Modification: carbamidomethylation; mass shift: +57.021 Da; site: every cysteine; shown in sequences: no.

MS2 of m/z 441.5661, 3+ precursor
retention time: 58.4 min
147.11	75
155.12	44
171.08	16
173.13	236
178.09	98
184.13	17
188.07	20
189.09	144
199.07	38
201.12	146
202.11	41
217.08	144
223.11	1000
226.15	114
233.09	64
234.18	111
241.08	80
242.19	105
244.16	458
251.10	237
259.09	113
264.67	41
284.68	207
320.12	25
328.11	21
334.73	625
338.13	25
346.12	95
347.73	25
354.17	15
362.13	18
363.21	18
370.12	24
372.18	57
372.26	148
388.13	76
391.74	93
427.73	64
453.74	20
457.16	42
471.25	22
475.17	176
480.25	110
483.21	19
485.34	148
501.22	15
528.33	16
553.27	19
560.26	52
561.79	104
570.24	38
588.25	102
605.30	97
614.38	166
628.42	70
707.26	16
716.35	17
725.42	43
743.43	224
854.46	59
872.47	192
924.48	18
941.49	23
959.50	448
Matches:
#1 LSYSEEELKPK	99%
Formula: C59H95N13O21 | Precursor error: -0.1 ppm | Matched intensity: 48% | Bonds covered: 10 of 10 | Precursor neutral mass: 1321.676 Da | Cleavage: one end was not made by the enzyme
Interpreted peaks:
147.11	75 = y1
155.12	44 = none
171.08	16 = none
173.13	236 = a2
178.09	98 = none
184.13	17 = none
188.07	20 = none
189.09	144 = none
199.07	38 = none
201.12	146 = b2
202.11	41 = none
217.08	144 = none
223.11	1000 = none
226.15	114 = y2-H2O
233.09	64 = none
234.18	111 = none
241.08	80 = none
242.19	105 = none
244.16	458 = y2
251.10	237 = none
259.09	113 = none
264.67	41 = none
284.68	207 = none
320.12	25 = int. SYS-H2O
328.11	21 = int. SEE-H2O
334.73	625 = none
338.13	25 = int. SYS
346.12	95 = int. SEE
347.73	25 = none
354.17	15 = int. EEL-H2O
362.13	18 = none
363.21	18 = y6-H2O++
370.12	24 = int. EEE-H2O
372.18	57 = int. EEL
372.26	148 = y3
388.13	76 = int. EEE
391.74	93 = none
427.73	64 = y7-H2O++
453.74	20 = none
457.16	42 = none
471.25	22 = y8-H2O++
475.17	176 = int. SEEE
480.25	110 = y8++
483.21	19 = none
485.34	148 = y4
501.22	15 = int. EEEL
528.33	16 = none
553.27	19 = y9-NH3++
560.26	52 = none
561.79	104 = y9++
570.24	38 = none
588.25	102 = none
605.30	97 = y10++
614.38	166 = y5
628.42	70 = none
707.26	16 = none
716.35	17 = none
725.42	43 = y6-H2O
743.43	224 = y6
854.46	59 = y7-H2O
872.47	192 = y7
924.48	18 = none
941.49	23 = y8-H2O
959.50	448 = y8

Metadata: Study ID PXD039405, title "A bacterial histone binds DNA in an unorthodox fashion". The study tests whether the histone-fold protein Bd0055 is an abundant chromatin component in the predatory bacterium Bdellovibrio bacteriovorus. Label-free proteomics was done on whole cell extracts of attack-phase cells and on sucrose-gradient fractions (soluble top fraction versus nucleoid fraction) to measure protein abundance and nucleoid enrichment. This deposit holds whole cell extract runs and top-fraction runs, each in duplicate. Peptides were generated by digestion with trypsin. Fragmentation | HCD.